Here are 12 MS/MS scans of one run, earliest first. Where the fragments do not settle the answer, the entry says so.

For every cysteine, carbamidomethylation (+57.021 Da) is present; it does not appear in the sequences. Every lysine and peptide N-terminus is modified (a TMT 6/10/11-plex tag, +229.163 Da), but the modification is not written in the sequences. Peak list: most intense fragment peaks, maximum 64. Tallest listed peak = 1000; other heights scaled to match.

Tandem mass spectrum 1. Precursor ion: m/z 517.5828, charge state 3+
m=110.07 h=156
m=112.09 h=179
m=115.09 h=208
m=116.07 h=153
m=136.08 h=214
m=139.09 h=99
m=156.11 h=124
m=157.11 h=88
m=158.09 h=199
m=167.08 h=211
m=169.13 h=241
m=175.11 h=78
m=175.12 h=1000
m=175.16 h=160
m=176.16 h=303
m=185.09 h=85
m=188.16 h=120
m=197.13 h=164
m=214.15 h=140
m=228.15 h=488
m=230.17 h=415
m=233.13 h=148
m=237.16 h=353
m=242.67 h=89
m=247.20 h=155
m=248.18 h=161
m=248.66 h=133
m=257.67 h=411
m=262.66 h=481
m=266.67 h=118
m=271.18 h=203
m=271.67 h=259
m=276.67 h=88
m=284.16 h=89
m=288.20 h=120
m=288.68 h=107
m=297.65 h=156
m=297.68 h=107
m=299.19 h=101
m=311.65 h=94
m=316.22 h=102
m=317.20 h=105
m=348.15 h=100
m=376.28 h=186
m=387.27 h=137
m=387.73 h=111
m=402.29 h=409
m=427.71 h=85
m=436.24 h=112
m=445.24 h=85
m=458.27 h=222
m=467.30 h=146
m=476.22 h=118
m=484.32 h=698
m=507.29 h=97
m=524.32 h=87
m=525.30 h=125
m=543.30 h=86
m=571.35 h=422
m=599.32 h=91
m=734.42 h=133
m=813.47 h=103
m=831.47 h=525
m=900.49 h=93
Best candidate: S[Phospho]RS[Phospho]PYSPVLR (0.99)
Mods: phosphorylation on S1 and phosphorylation on S3
Elemental formula: C59[13C]4H106N17[15N]O23P2
Bond coverage: 7 of 9
Protein's organism: Homo sapiens
Peak labels:
y1 175.12
y2 288.20
y3 387.27
y4 484.32
y4²⁺ 242.67
y5 571.35
y6 734.42
y7 831.47
y1-H2O 157.11
y1-NH3 158.09
y2-NH3 271.18
y4-NH3 467.30
y7-H2O 813.47
y8-H3PO4 900.49
b2-H3PO4²⁺ 228.15
b3-H3PO4²⁺ 311.65
int(SPV) 284.16
int(PYS) 348.15
Imm-R-NH3 112.09
Imm-Y 136.08
intact tag 230.17

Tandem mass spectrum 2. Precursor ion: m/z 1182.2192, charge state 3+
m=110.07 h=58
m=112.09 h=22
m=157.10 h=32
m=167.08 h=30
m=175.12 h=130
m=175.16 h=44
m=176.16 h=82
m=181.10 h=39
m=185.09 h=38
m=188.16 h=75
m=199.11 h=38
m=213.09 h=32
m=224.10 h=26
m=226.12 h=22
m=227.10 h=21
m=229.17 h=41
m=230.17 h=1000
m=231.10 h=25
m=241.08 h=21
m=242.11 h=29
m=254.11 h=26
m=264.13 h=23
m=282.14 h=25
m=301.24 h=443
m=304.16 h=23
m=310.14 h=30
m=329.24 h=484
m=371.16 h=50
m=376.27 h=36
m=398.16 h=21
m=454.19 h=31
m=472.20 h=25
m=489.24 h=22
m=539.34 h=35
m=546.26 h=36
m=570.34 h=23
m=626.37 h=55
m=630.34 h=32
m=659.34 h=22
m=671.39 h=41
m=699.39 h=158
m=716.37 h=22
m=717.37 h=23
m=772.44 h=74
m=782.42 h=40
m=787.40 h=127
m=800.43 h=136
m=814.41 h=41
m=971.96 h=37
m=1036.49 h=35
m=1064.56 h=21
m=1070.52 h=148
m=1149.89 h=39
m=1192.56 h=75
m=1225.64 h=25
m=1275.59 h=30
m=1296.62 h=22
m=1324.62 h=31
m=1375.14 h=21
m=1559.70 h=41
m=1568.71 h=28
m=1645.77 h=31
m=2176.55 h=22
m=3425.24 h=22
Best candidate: VPSGETPPS[Phospho]PSQEGEEGSGLSRPGEAGLGGQER (0.98)
Mods: phosphorylation on S9
Elemental formula: C140[13C]4H232N42[15N]O59P
Bond coverage: 16 of 32
Protein's organism: Homo sapiens
Peak labels:
y1 175.12
y2 304.16
y4 489.24
y5 546.26
y6 659.34
y7 716.37
y8 787.40
y11 1070.52
y17²⁺ 814.41
y20²⁺ 971.96
y21²⁺ 1036.49
y24²⁺ 1192.56
b1 329.24
b4 570.34
b5 699.39
b6 800.43
y13-NH3 1296.62
y26-H3PO4²⁺ 1275.59
y32-H3PO4²⁺ 1559.70
b6-H2O 782.42
a1 301.24
a5 671.39
a6 772.44
int(PS-CO) 157.10
int(PS-H2O) 167.08
int(TP-H2O) 181.10
int(PS) 185.09
int(TP) 199.11
int(ET-H2O) 213.09
int(PSG-H2O) 224.10
int(ET) 231.10
int(PSG) 242.11
int(PSGE) 371.16
int(PSGET) 472.20
Imm-R-NH3 112.09
intact tag 230.17

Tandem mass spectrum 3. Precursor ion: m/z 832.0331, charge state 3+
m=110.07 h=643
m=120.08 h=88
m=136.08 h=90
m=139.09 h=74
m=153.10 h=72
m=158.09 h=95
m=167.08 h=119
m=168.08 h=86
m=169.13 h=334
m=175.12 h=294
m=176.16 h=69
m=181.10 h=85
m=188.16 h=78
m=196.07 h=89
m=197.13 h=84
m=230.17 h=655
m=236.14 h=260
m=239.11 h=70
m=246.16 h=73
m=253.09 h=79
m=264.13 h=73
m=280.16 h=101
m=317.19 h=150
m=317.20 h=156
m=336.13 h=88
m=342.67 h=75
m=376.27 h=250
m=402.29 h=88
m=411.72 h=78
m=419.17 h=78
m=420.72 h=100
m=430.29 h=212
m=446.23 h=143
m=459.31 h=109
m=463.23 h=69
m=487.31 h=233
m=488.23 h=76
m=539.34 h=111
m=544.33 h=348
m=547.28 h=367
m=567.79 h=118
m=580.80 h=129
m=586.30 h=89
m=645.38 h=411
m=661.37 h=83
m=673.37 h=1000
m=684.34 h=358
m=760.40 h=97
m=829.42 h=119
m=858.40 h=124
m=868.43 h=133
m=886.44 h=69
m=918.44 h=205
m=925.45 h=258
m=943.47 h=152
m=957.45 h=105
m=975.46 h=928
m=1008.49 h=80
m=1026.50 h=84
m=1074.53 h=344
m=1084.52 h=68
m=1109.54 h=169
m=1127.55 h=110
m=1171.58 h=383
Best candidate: SLGGESS[Phospho]GGTT[Phospho]PVGSFHTEAAR (0.75); SLGGESS[Phospho]GGT[Phospho]TPVGSFHTEAAR (0.15); SLGGESSGGT[Phospho]T[Phospho]PVGSFHTEAAR (0.05)
The fragments leave the site open.
Protein's organism: Homo sapiens
Peak labels (best match):
y1 175.12
y2 246.16
y3 317.19
y4 446.23
y5 547.28
y6 684.34
y6²⁺ 342.67
y8 918.44
y9 975.46
y9²⁺ 488.23
y10 1074.53
y11 1171.58
y11²⁺ 586.30
b1 317.20
b2 430.29
b3 487.31
b4 544.33
b5 673.37
b6 760.40
y1-NH3 158.09
y9-H2O 957.45
b7-H3PO4 829.42
b8-H3PO4 886.44
b9-H3PO4 943.47
a2 402.29
a3 459.31
a5 645.38
int(PV-CO) 169.13
int(PV) 197.13
int(HT) 239.11
Imm-H 110.07
Imm-F 120.08
intact tag 230.17

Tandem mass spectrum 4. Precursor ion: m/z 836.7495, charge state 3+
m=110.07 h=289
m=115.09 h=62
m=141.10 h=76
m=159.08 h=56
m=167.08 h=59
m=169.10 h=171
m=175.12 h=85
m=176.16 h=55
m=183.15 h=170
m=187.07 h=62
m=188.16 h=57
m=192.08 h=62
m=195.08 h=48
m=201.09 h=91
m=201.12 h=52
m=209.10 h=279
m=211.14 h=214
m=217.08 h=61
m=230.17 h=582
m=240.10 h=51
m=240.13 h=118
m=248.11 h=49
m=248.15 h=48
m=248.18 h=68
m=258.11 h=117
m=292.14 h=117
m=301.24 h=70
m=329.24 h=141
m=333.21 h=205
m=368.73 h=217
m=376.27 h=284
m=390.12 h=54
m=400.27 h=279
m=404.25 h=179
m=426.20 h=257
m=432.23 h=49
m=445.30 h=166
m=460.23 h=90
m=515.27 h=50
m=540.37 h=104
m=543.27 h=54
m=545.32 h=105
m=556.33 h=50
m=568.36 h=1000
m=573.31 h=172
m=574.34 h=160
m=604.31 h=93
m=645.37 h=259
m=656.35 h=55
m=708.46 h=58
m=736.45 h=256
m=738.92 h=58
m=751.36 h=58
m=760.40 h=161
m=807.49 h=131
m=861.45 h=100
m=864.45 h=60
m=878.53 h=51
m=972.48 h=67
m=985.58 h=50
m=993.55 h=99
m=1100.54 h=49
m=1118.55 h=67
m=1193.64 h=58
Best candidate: VAPAPAAADAEVEQTDAES[Phospho]K (0.99)
Mods: phosphorylation on S19
Elemental formula: C98[13C]8H173N24[15N]2O41P
Bond coverage: 10 of 19
Protein's organism: Homo sapiens
Peak labels:
y1 376.27
y2 543.27
b1 329.24
b2 400.27
b4 568.36
b6 736.45
b7 807.49
b8 878.53
b9 993.55
b11 1193.64
y2-H3PO4 445.30
y3-H3PO4 574.34
y4-H3PO4 645.37
y5-H3PO4 760.40
y6-H3PO4 861.45
y8-H3PO4 1118.55
a1 301.24
a4 540.37
a6 708.46
int(APA) 240.13
int(AAD) 258.11
int(PAAAD) 426.20
intact tag 230.17

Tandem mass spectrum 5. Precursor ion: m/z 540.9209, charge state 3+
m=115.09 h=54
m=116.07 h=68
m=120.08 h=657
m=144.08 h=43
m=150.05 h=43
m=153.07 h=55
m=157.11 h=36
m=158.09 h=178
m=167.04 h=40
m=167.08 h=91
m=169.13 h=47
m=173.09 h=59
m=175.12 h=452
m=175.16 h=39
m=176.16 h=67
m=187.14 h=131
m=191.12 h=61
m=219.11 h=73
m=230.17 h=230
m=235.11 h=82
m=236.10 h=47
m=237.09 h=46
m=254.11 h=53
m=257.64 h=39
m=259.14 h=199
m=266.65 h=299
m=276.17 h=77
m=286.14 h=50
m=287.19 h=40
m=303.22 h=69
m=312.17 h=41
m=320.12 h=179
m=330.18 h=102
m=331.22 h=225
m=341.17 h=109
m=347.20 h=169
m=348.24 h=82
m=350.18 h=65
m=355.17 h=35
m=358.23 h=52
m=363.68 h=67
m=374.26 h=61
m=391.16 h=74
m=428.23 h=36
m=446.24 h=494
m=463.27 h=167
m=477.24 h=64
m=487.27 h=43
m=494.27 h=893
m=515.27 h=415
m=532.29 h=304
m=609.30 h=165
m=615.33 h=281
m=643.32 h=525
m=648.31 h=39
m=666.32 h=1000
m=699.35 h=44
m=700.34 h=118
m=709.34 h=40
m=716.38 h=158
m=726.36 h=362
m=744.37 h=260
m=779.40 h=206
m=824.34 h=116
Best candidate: TDS[Phospho]QTIGDFATR (0.95)
Mods: phosphorylation on S3
Elemental formula: C62[13C]4H107N17[15N]O27P
Bond coverage: 9 of 11
Protein's organism: Homo sapiens
Peak labels:
y1 175.12
y2 276.17
y3 347.20
y4 494.27
y5 609.30
y6 666.32
y7 779.40
b1 331.22
b2 446.24
y1-H2O 157.11
y1-NH3 158.09
y2-NH3 259.14
y3-NH3 330.18
y4-NH3 477.24
y6-H2O 648.31
b2-H2O 428.23
b3-H3PO4 515.27
b4-H3PO4 643.32
b5-H3PO4 744.37
b5-H2O 824.34
a1 303.22
int(AT) 173.09
int(FA-CO) 191.12
int(FA) 219.11
int(IGD) 286.14
int(GDF) 320.12
int(GDFA) 391.16
Imm-F 120.08
intact tag 230.17

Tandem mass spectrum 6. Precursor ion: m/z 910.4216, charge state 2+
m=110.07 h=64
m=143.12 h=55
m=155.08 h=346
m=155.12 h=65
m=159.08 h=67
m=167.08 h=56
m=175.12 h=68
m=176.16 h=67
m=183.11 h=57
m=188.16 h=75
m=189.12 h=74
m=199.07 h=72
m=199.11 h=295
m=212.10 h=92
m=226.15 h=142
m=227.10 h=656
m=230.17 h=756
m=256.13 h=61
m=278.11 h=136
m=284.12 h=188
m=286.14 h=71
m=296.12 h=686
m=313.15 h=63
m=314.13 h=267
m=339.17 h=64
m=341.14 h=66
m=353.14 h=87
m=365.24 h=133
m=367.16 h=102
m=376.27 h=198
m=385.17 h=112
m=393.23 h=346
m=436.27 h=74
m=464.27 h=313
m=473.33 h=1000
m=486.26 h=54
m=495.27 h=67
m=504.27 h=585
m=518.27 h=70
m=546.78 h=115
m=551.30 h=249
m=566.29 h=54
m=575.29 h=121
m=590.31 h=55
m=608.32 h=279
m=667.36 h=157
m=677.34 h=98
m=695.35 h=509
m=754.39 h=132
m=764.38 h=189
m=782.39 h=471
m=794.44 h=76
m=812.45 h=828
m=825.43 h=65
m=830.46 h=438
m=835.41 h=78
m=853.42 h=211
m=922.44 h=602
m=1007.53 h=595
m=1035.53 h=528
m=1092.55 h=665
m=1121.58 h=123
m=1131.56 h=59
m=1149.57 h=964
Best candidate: YASGSSAS[Phospho]LGGPESAVA (0.99)
Mods: phosphorylation on S8
Elemental formula: C71[13C]4H120N18[15N]O31P
Bond coverage: 8 of 16
Protein's organism: Homo sapiens
Peak labels:
y2 189.12
b1 393.23
b2 464.27
b3 551.30
b4 608.32
b5 695.35
b6 782.39
b7 853.42
b4-H2O 590.31
b5-H2O 677.34
b6-H2O 764.38
b7-H2O 835.41
b8-H3PO4 922.44
b9-H3PO4 1035.53
b10-H3PO4 1092.55
b11-H3PO4 1149.57
a1 365.24
a2 436.27
a5 667.36
a6 754.39
a7 825.43
int(GGP) 212.10
int(GPE) 284.12
int(PES-H2O) 296.12
int(PES) 314.13
int(GGPE) 341.14
int(PESA) 385.17
intact tag 230.17

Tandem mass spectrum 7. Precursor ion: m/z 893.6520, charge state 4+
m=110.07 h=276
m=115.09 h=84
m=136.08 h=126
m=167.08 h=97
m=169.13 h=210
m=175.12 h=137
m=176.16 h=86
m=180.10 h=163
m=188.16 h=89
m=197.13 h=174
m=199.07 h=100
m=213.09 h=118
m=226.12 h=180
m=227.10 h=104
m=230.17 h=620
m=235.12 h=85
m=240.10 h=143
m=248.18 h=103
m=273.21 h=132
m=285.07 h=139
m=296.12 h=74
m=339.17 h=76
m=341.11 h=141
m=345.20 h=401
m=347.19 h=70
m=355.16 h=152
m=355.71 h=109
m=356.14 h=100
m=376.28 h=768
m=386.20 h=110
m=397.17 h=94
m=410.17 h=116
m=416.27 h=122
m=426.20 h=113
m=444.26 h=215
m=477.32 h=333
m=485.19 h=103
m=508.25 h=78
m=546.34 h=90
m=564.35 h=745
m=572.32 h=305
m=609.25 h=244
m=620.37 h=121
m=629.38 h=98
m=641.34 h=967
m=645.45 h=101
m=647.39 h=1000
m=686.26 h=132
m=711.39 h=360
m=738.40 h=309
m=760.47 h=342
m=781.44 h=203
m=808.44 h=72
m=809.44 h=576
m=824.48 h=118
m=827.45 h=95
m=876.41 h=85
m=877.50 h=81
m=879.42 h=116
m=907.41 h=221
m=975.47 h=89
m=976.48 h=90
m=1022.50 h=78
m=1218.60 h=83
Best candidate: DVQS[Phospho]PAPSENPDVSHPEEES[Phospho]NIIM[Oxidation]STK (0.50); DVQS[Phospho]PAPSENPDVS[Phospho]HPEEESNIIM[Oxidation]STK (0.20); DVQS[Phospho]PAPS[Phospho]ENPDVSHPEEESNIIM[Oxidation]STK (0.20)
The fragments leave the site open.
Protein's organism: Homo sapiens
Peak labels (best match):
y1 376.28
y2 477.32
y3 564.35
y4 711.39
y5 824.48
y8 1218.60
b1 345.20
b2 444.26
b3 572.32
b6 907.41
y3-H2O 546.34
y4-CH4SO 647.39
y4-H2O²⁺ 347.19
y5-CH4SO 760.47
b4-H3PO4 641.34
b5-H3PO4 738.40
b6-H3PO4 809.44
a2 416.27
a6 879.42
int(PD) 213.09
int(PE) 227.10
int(HP) 235.12
int(PEE) 356.14
int(NPDV) 426.20
int(PEEE) 485.19
Imm-H 110.07
intact tag 230.17

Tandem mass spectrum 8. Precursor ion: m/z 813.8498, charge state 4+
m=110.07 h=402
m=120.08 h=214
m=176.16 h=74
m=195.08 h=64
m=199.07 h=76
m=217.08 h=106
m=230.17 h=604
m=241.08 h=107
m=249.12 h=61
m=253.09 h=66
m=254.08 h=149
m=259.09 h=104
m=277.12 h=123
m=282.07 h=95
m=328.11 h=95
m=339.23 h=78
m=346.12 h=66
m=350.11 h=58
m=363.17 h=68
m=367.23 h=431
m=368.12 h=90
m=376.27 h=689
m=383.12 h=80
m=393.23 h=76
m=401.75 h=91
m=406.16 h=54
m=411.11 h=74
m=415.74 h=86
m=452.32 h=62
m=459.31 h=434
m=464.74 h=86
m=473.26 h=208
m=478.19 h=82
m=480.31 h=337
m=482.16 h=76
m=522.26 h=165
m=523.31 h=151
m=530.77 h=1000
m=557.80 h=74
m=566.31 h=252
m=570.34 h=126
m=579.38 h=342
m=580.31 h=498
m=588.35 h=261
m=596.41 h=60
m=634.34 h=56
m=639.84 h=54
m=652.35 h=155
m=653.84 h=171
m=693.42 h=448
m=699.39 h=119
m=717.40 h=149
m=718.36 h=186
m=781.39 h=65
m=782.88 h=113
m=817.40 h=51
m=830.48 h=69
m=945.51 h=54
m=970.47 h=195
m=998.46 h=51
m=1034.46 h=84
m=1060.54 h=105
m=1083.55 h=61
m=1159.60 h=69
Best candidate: HIVNHDDVFEES[Phospho]EELS[Phospho]SDEEM[Oxidation]K (0.50); HIVNHDDVFEES[Phospho]EELSS[Phospho]DEEM[Oxidation]K (0.30); HIVNHDDVFEESEELS[Phospho]S[Phospho]DEEM[Oxidation]K (0.15)
The fragments leave the site open.
Protein's organism: Homo sapiens
Peak labels (best match):
y1 376.27
y2 523.31
y3 652.35
y4 781.39
b1 367.23
b2 480.31
b3 579.38
b4 693.42
b5 830.48
b5²⁺ 415.74
b6 945.51
b6²⁺ 473.26
b7 1060.54
b7²⁺ 530.77
b8 1159.60
b8²⁺ 580.31
b9²⁺ 653.84
b10²⁺ 718.36
b11²⁺ 782.88
b11³⁺ 522.26
y2-CH4SO 459.31
y3-CH4SO 588.35
y3-H2O 634.34
y4-CH4SO 717.40
b6-NH3²⁺ 464.74
b12-H3PO4²⁺ 817.40
a1 339.23
a2 452.32
int(EE-H2O) 241.08
int(FE-CO) 249.12
int(HD) 253.09
int(EE) 259.09
int(FE) 277.12
int(HDD) 368.12
int(FEE) 406.16
int(NHDD) 482.16
Imm-H 110.07
Imm-F 120.08
intact tag 230.17

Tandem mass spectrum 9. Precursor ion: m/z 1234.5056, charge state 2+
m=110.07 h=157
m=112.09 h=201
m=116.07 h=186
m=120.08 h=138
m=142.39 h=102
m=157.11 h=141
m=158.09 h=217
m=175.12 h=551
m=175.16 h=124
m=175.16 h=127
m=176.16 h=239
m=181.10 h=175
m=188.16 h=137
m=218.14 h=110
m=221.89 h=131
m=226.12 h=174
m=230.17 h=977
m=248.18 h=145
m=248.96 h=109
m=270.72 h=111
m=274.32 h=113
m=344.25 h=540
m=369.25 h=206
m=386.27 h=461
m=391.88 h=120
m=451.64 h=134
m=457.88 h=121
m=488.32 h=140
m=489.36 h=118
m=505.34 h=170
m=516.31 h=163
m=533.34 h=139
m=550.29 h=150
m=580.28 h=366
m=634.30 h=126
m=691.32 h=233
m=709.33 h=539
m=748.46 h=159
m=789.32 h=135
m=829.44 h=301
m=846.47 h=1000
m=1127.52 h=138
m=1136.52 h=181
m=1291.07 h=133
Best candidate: RFPTDY[Phospho]ASTS[Phospho]EDEFGSNR (0.30); RFPTDY[Phospho]AS[Phospho]TSEDEFGSNR (0.25); RFPTDY[Phospho]AST[Phospho]SEDEFGSNR (0.15); RFPTDYAS[Phospho]TS[Phospho]EDEFGSNR (0.10); none of these (0.20)
The fragments leave the site open.
Peak labels (best match):
y1 175.12
y5 580.28
y6 709.33
b1 386.27
b2 533.34
b5 846.47
y1-H2O 157.11
y1-NH3 158.09
y6-H2O 691.32
b2-NH3 516.31
b5-NH3 829.44
a2 505.34
Imm-R-NH3 112.09
Imm-F 120.08
intact tag 230.17

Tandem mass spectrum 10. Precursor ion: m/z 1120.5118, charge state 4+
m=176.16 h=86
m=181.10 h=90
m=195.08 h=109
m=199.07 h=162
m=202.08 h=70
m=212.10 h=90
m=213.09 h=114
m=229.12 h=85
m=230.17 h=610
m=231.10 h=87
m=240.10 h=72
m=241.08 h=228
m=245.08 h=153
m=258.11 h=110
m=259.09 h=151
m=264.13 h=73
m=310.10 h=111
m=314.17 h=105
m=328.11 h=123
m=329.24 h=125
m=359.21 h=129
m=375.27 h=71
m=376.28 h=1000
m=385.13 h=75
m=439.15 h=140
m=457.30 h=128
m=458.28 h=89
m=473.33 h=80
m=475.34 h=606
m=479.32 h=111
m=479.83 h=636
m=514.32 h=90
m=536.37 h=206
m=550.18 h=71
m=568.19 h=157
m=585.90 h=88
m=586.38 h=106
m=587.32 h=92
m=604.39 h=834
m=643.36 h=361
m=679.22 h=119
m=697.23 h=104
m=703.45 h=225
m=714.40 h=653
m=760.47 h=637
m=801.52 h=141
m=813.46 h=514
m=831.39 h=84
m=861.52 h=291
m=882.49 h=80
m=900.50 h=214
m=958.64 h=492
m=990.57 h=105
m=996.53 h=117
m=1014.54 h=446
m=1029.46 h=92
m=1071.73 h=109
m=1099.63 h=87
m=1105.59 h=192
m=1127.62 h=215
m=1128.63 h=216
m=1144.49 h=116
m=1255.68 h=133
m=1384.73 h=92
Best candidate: VQGEAVSNIQENT[Phospho]QT[Phospho]PTVQEESEEEEVDETGVEVK (0.30); VQGEAVSNIQENTQT[Phospho]PTVQEES[Phospho]EEEEVDETGVEVK (0.25); VQGEAVSNIQENTQT[Phospho]PT[Phospho]VQEESEEEEVDETGVEVK (0.20); VQGEAVSNIQENT[Phospho]QTPTVQEES[Phospho]EEEEVDETGVEVK (0.10); none of these (0.15)
The fragments leave the site open.
Protein's organism: Homo sapiens
Peak labels (best match):
y1 376.28
y2 475.34
y3 604.39
y4 703.45
y5 760.47
y6 861.52
y7 990.57
y8 1105.59
b1 329.24
b2 457.30
b3 514.32
b4 643.36
b5 714.40
b6 813.46
b7 900.50
b8 1014.54
b9 1127.62
b10 1255.68
b11 1384.73
y3-H2O 586.38
b7-H2O 882.49
b8-H2O 996.53
a9 1099.63
int(SN) 202.08
int(ET-H2O) 213.09
int(EV) 229.12
int(ET) 231.10
int(QE-H2O) 240.10
int(EE-H2O) 241.08
int(DE) 245.08
int(QE) 258.11
int(EE) 259.09
intact tag 230.17
b9 13C 1128.63

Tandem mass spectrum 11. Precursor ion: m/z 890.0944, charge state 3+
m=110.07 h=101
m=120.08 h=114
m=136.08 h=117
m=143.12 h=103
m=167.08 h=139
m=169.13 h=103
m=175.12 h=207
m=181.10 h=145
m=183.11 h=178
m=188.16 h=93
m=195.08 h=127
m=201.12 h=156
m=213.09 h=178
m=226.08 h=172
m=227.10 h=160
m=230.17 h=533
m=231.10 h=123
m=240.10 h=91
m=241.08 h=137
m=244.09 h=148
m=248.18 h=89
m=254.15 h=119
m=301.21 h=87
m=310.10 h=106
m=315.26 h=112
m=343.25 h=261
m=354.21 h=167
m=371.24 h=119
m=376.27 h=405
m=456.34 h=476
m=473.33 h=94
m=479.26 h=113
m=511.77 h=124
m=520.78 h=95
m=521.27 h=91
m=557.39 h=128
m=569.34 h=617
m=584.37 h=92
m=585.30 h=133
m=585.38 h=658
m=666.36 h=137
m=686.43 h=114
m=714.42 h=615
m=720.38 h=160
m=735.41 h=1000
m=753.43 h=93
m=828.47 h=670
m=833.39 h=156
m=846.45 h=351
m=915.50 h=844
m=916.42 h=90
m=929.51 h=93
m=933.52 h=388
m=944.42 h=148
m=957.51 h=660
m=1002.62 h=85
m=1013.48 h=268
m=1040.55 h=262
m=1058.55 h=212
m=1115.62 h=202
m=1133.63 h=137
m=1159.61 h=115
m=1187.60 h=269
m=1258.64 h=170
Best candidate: LLEENETEAVT[Phospho]VPTPS[Phospho]PTPVR (0.55); LLEENETEAVTVPT[Phospho]PS[Phospho]PTPVR (0.40)
The fragments leave the site open.
Protein's organism: Homo sapiens
Peak labels (best match):
y1 175.12
y3 371.24
y5 569.34
y7 833.39
b1 343.25
b2 456.34
b3 585.38
b4 714.42
b5 828.47
b6 957.51
b7 1058.55
b8 1187.60
b9 1258.64
y3-NH3 354.21
y7-H3PO4 735.41
y9-H3PO4 933.52
y9-H2O 1013.48
b7-H2O 1040.55
a1 315.26
a3 557.39
a4 686.43
a6 929.51
a8 1159.61
int(ET-H2O) 213.09
int(EN-H2O) 226.08
int(ET) 231.10
int(EN) 244.09
intact tag 230.17

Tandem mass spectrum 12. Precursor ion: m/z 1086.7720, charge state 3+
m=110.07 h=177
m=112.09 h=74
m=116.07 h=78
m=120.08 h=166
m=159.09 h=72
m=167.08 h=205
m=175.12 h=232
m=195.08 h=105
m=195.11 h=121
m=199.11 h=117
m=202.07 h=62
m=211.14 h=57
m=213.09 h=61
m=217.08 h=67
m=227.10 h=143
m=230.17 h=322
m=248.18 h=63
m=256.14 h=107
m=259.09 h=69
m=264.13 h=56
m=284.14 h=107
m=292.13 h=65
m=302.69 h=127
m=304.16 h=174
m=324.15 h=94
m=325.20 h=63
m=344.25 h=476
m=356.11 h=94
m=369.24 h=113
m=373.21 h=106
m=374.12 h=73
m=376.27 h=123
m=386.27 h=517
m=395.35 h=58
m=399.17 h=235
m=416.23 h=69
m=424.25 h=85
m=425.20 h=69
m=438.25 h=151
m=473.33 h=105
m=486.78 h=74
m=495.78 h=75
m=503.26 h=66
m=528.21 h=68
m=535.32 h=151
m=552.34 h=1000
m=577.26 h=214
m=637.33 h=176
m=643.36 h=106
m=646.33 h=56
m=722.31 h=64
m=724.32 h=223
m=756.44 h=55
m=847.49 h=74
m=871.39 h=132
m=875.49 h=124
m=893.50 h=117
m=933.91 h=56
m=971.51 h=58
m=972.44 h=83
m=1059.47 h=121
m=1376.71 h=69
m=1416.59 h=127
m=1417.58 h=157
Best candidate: RPS[Phospho]PPEPWDEEDGAS[Phospho]CSTFFGSEER (0.95)
Mods: phosphorylation on S3 and phosphorylation on S15
Elemental formula: C130[13C]4H195N34[15N]O54P2S
Bond coverage: 8 of 24
Protein's organism: Homo sapiens
Peak labels:
y1 175.12
y2 304.16
y5 577.26
y6 724.32
y7 871.39
y8 972.44
y9 1059.47
b1 386.27
y13-H3PO4 1416.59
b3-H3PO4 552.34
b4-H3PO4²⁺ 325.20
b6-H3PO4 875.49
b6-H3PO4²⁺ 438.25
b7-H3PO4²⁺ 486.78
b9-H3PO4²⁺ 637.33
int(PP) 195.11
int(PE-CO) 199.11
int(SE) 217.08
int(PE) 227.10
int(PW-CO) 256.14
int(EE) 259.09
int(PW) 284.14
int(FGS) 292.13
int(PPE) 324.15
int(DEE-H2O) 356.11
int(DEE) 374.12
int(PWD) 399.17
int(EPWD) 528.21
int(PPEPWD) 722.31
Imm-R-NH3 112.09
Imm-F 120.08
Imm-W 159.09
intact tag 230.17
y13-H3PO4 13C 1417.58

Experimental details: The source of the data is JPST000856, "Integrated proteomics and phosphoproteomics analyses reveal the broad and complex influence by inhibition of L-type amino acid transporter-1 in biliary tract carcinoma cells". The sample was taken from Homo sapiens. Four biliary tract cancer cell lines were treated with the LAT1-specific inhibitor JPH203 to examine changes in protein expression and phosphorylation signalling. Treated and control samples of each cell line were labelled with tandem mass tags and analysed as whole proteome and as IMAC-enriched phosphoproteome, each labelled set split into several fractions. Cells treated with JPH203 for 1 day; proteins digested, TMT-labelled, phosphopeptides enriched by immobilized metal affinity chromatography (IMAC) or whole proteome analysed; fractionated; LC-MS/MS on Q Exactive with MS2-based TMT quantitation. Sample details: strain: KKU-100; material: biliary tract cancer cells; extract: IMAC phosphopeptide enrichment. Protein cleavage by trypsin. Instrument = Q Exactive.